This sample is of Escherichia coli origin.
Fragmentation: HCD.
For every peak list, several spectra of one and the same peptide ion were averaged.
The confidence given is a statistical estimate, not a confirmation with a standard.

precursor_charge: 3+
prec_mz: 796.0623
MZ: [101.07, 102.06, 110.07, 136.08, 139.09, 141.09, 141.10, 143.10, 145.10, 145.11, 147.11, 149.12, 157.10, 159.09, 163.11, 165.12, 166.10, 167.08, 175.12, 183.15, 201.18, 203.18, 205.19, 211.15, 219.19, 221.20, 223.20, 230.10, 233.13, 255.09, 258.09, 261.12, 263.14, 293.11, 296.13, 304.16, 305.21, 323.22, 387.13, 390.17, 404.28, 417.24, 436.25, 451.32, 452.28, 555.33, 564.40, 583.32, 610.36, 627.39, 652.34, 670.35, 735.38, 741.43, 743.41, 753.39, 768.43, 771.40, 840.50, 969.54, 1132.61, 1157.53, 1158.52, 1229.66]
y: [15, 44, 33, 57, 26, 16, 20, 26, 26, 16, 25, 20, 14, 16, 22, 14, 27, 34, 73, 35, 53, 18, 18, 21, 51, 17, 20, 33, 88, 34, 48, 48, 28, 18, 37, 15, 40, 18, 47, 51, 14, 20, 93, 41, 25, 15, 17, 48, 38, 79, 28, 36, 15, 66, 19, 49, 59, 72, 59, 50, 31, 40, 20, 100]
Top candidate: [iTRAQ8plex]-MFSTPC[Carbamidomethyl]EPYEVNPILER
Confidence in the match: 99%
Other candidates: -
Cleavages seen: 13 of 16; Protein match: Citrate synthase (gltA, P0ABH7); Organism: Escherichia coli
Assigned peaks: 102.06: imm. E, 136.08: imm. Y, 175.12: y1, 183.15: internal PI-CO, 211.15: internal PI, 230.10: internal PC[Carbamidomethyl]-CO, 233.13: internal PY-CO, 258.09: internal PC[Carbamidomethyl], 261.12: internal PY, 293.11: internal YE, 304.16: y2, 305.21: cleaved tag, 387.13: internal PC[Carbamidomethyl]E, 390.17: internal EPY, 417.24: y3, 436.25: b1, 555.33: a2, 583.32: b2, 610.36: y5-NH3, 627.39: y5, 652.34: b3-H2O, 670.35: b3, 741.43: y6, 743.41: a4, 753.39: b4-H2O, 771.40: b4, 840.50: y7, 969.54: y8, 1132.61: y9, 1157.53: b7, 1158.52: b7 M+1, 1229.66: y10